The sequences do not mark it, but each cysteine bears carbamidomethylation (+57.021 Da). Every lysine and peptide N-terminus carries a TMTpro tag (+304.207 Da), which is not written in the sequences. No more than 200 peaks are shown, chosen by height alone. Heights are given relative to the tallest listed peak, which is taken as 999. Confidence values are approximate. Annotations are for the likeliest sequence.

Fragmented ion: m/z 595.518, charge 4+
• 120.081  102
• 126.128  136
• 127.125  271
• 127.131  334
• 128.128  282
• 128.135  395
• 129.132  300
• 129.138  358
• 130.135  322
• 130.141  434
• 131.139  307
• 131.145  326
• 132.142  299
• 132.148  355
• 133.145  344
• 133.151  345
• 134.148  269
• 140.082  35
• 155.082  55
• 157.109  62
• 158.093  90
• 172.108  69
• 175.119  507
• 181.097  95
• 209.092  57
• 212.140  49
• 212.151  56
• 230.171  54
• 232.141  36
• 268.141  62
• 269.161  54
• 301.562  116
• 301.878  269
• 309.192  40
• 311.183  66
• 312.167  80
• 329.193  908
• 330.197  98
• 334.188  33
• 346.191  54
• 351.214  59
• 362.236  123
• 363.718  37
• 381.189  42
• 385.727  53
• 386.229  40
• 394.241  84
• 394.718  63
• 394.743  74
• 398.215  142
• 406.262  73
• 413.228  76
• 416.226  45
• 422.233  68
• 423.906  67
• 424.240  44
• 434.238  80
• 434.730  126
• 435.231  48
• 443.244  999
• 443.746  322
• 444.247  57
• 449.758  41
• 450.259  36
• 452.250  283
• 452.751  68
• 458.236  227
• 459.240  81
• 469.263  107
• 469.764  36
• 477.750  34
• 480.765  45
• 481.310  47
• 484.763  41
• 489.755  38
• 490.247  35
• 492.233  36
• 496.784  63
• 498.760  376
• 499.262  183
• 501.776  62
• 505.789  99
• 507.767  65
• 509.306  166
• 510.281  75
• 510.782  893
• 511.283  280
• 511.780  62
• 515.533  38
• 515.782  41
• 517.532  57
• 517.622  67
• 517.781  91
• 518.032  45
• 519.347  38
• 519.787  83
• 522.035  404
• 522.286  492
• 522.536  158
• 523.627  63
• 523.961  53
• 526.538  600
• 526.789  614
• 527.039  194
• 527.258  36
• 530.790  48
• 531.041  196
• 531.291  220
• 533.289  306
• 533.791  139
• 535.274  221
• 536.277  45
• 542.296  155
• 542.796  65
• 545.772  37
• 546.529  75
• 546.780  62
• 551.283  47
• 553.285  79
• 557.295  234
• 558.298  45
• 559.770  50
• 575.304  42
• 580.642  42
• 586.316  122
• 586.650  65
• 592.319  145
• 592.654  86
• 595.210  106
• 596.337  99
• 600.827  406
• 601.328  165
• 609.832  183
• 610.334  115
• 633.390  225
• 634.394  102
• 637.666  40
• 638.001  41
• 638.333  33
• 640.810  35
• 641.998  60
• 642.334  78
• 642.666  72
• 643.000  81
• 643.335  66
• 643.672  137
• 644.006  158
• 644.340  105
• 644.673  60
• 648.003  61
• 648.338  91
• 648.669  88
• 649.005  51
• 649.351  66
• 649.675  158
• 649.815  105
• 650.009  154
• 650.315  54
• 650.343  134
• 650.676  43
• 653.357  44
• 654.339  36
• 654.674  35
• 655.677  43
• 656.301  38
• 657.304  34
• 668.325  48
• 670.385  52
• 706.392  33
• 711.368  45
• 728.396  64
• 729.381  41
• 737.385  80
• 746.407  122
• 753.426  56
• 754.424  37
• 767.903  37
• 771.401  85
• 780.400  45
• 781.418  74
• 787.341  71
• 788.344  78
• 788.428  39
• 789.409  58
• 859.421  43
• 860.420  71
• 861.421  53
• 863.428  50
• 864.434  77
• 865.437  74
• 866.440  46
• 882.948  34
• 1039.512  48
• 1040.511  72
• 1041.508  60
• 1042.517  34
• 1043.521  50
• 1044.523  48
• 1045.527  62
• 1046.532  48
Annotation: nothing assigned
Suggested sequence: unknown
Neutral mass: 2378.043 Da

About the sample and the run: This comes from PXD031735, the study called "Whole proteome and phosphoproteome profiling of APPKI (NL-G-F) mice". Species of origin: Mus musculus. Conditions of this sample: material: brain. enzyme=trypsin. Fragmentation by HCD; spectra measured on Q Exactive HF.